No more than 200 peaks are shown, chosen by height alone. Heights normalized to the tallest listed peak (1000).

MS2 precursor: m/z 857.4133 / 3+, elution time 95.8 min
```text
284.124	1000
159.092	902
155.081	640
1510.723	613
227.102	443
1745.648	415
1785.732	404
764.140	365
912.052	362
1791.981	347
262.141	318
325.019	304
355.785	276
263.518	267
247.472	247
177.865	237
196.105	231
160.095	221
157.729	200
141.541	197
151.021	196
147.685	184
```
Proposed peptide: GPELLSMWFGESESNIRDIFDK (low, 60%)
Observed mass: 2569.218 Da
Peak assignments:
- 155.08: b2
- 159.09: Imm-W
- 160.10: Imm-W iso1
- 196.11: y3-18^2+
- 262.14: y2
- 284.12: b3

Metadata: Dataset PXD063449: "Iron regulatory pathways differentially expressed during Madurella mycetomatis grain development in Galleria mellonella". Biological source: Madurella mycetomatis. Digested with trypsin. Acquired on Q Exactive with HCD.